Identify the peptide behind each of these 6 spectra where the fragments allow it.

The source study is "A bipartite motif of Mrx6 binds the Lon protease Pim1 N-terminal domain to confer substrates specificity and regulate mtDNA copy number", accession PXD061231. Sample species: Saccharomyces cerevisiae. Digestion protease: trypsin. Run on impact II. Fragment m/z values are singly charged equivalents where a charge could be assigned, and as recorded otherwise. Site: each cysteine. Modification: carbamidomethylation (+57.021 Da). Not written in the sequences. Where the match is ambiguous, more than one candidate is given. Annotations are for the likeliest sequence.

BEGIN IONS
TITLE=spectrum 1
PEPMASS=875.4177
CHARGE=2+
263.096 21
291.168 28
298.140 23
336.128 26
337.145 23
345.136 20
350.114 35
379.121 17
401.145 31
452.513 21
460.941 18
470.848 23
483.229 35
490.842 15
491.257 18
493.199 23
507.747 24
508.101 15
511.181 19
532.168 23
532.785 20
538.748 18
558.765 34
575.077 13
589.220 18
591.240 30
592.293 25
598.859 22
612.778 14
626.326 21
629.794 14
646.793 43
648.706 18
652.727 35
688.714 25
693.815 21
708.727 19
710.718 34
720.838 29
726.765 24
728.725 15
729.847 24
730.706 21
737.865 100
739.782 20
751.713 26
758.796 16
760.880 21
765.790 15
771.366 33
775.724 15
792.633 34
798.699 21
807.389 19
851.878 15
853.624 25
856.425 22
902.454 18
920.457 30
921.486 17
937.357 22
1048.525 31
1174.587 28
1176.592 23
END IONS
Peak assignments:
291.168 y3
592.293 y6
807.389 y8
1048.525 y10
1176.592 y11
737.865 y14^2
Best hit: SSTPSNQQLNTTEAGSK
ID confidence: 0.90
Formula: C69H116N22O31; Matched intensity: 15%; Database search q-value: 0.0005; Protein: Membrane-anchored lipid-binding protein LAM4 (LAM4, P38800); Location: 248-264

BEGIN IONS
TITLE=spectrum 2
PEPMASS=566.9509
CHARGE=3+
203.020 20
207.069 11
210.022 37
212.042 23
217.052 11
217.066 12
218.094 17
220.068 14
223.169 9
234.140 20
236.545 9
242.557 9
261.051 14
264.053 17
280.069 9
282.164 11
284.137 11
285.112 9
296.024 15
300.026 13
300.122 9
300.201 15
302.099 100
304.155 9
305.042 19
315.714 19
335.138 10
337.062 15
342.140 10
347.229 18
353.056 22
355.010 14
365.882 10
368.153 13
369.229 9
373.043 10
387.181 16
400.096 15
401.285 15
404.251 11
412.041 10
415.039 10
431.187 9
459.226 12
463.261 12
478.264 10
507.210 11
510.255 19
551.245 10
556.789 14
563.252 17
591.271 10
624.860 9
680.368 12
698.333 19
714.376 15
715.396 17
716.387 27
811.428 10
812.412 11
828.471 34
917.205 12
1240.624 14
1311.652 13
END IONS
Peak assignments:
234.140 y2
510.255 y4
698.333 y6
811.428 y7
1240.624 y11
459.226 b6
342.140 b5-18
Best hit: SASGGVPQGFITSFESK
ID confidence: 0.90
Formula: C75H115N19O26; Matched intensity: 11%; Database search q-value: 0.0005; Protein: ATP-dependent RNA helicase SUV3, mitochondrial (SUV3, P32580); Location: 506-522

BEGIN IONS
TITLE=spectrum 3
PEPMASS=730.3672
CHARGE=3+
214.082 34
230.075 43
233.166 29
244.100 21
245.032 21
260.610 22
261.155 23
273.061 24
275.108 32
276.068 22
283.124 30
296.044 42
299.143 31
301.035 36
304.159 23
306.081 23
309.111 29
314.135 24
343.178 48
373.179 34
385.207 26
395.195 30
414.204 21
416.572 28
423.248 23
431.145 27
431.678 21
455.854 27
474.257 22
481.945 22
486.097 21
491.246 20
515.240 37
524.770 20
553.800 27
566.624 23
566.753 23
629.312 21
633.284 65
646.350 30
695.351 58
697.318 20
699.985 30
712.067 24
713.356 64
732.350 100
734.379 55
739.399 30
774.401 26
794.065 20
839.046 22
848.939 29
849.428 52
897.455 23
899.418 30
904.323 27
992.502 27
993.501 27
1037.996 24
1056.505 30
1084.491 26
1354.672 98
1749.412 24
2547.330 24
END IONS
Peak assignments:
633.284 y5
732.350 y6
992.502 y8
646.350 y10^2
713.356 b7
1084.491 b10
373.179 y3-17
1056.505 a10
993.501 y8 isotope
Best hit: AENEVLGQGWLFLVENNEK
ID confidence: 0.90
Formula: C98H149N25O32; Matched intensity: 20%; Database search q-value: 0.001; Protein: Small ribosomal subunit protein mS42 (RSM26, P47141); Location: 143-161

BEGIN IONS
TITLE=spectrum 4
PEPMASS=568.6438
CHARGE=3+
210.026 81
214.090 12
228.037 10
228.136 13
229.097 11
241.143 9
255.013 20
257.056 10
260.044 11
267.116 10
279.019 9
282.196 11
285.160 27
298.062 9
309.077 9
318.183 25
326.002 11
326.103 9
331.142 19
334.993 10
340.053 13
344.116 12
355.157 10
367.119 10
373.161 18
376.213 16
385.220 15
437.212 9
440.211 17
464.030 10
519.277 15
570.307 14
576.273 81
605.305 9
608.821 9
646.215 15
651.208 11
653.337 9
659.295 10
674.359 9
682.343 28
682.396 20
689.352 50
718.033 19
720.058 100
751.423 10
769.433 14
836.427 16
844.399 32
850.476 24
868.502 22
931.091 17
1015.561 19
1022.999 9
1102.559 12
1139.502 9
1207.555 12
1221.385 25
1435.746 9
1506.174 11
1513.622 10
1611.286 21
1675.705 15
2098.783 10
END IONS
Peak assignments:
318.183 y4
576.273 y7
689.352 y8
836.427 y9
285.160 b5^2
682.396 b6
769.433 b7
385.220 b7^2
868.502 b8
1015.561 b9
751.423 b7-18
376.213 b7-18^2
850.476 b8-18
Best hit: RLQNGISVFLGSNGGGK
ID confidence: 0.90
Formula: C73H122N24O23; Matched intensity: 29%; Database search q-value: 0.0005; Protein: MIOREX complex component 4 (MRX4, Q12467); Location: 280-296

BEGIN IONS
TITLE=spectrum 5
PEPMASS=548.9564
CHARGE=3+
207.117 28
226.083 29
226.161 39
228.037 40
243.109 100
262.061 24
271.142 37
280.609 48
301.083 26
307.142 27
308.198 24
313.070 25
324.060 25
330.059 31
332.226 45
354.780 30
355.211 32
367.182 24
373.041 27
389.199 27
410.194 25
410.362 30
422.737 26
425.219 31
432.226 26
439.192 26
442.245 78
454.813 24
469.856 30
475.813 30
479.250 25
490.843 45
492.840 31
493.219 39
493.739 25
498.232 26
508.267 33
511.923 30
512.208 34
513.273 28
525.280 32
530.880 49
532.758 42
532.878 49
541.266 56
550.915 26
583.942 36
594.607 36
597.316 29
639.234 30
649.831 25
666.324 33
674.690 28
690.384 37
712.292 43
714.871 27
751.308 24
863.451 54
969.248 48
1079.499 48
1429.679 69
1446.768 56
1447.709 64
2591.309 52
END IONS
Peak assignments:
332.226 y3
863.451 y8
432.226 y8^2
525.280 y14^3
541.266 b5
714.871 y13-17^2
Best hit: AQNQVLQSSEVEGKK
ID confidence: 0.60

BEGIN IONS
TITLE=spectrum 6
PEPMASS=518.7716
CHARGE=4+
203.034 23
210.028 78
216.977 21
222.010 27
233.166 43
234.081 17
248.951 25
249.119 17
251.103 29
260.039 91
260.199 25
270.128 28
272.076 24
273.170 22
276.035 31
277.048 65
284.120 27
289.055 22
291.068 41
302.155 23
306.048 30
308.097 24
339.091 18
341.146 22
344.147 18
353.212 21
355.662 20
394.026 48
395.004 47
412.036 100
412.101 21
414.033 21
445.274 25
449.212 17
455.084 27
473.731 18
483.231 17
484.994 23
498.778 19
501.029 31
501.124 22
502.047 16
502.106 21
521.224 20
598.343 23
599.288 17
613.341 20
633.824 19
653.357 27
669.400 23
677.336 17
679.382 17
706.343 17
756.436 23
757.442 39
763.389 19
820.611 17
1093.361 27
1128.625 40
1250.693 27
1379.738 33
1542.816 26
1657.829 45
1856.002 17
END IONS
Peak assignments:
273.170 y4^2
756.436 y6
1250.693 y10
1379.738 y11
1542.816 y12
1657.829 y13
302.155 b3
763.389 y12-17^2
Best hit: GPFIDYEFPHLPNELKR
ID confidence: 0.90
Formula: C98H142N24O26; Matched intensity: 12%; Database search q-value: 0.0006; Protein: Cytochrome c mitochondrial import factor CYC2 (CYC2, P38909); Location: 176-192